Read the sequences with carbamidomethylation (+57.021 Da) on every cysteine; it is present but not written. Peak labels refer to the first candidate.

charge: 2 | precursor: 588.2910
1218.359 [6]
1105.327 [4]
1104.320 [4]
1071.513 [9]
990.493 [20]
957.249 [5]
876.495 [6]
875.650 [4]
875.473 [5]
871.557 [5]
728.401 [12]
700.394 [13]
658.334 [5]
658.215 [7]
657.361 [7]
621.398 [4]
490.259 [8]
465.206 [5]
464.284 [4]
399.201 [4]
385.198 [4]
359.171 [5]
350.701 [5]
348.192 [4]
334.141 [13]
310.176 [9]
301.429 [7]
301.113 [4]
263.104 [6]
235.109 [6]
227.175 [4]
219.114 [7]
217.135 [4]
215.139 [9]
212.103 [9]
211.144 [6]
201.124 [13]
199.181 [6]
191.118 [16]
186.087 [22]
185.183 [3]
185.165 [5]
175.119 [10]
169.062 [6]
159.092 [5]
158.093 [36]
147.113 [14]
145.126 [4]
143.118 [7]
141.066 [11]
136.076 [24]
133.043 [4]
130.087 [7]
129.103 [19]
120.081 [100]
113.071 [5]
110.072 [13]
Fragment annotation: 147.113 y1 +K; 310.176 y2 +Y; 657.361 y5 +FSL; 728.401 y6 +A; 875.473 y7 +F; 990.493 y8 +D; 186.087 b2 +NA; 301.113 b3 +D; 129.103 y1-H2O; 130.087 y1-NH3; 169.062 b2-NH3; 158.093 a2; 191.118 internal-FA-CO; 201.124 internal-SL; 219.114 internal-FA; 235.109 internal-FS; 263.104 internal-DF; 334.141 internal-ADF; 348.192 internal-FSL; 120.081 imm. F; 136.076 imm. Y
Call: NADFAFSLYK, 0.99
Elemental formula: C56H78N12O16
Precursor mass error: +1.3 ppm
Bond coverage: 6 of 9
Specificity: one end was not made by the enzyme

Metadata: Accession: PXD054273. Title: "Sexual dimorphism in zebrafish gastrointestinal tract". Organism(s): Danio rerio. Digest: trypsin. Instrument: Q Exactive HF, HCD.